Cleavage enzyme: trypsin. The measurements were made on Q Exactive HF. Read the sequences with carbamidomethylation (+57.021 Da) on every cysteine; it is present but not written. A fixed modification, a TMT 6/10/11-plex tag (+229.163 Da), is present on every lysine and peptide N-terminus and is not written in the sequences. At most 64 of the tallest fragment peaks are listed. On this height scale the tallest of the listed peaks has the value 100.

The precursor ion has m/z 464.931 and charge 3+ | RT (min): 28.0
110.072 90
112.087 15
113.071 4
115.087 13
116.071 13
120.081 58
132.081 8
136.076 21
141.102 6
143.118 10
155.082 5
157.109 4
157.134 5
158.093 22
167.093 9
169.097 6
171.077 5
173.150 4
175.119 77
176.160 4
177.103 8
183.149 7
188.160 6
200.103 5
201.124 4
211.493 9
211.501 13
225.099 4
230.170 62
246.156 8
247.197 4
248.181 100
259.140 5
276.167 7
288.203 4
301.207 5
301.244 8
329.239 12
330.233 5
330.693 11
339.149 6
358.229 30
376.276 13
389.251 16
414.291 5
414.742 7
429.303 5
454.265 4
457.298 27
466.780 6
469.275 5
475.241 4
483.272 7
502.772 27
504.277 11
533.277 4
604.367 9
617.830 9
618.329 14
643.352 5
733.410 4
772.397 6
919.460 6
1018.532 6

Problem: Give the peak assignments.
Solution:
* 112.09 = imm(R-NH3)
* 120.08 = imm(F)
* 157.11 = y1-H2O
* 158.09 = y1-NH3
* 175.12 = y1
* 230.17 = whole tag
* 259.14 = y2-NH3
* 276.17 = y2
* 330.23 = a1
* 330.69 = y5(2+)
* 358.23 = b1
* 389.25 = y3
* 429.30 = a2
* 457.30 = b2
* 502.77 = b6(2+)
* 504.28 = y4
* 604.37 = b3
* 643.35 = y5-NH3
* 733.41 = b4
* 772.40 = y6-NH3
* 919.46 = y7-NH3
* 1018.53 = y8-NH3

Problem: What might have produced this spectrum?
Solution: QVFERDITR (99%)